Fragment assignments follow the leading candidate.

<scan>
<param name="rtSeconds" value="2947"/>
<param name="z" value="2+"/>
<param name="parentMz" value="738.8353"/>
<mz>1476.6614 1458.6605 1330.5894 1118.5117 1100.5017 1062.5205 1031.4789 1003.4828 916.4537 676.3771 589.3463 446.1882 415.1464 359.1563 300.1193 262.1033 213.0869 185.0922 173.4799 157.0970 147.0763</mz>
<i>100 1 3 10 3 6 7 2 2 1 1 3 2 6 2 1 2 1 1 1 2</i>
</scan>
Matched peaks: y1 +Q 147.0763 | y2 +D 262.1033 | y3 +P 359.1563 | y4 +S 446.1882 | y9 1062.5205 | b2 +SP 185.0922 | b3 +D 300.1193 | b4 +D 415.1464 | b9 1031.4789 | b10 +S 1118.5117 | b12 +PD 1330.5894 | b10-H2O 1100.5017 | a2 157.0970 | a9 1003.4828 | p 1476.6614
Peptide: SPDDPSRYISPDQ, probability 0.99
PTMs: none
Elemental formula: C62H93N17O25
Matched intensity: 95%
Backbone bonds with an ion: 7 of 12
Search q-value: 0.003

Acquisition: The material is from Homo sapiens. Recorded for this sample: run type: fraction series; strain: SK-N-MC expressing HLA-A*02:01; material: cells; health: Ewing sarcoma; treatment: untreated; extract: HLA class I peptides (bb7.2 immunoprecipitation); fraction: 7. The analysis was done without digesting the sample with a protease. Which instrument? Orbitrap Fusion.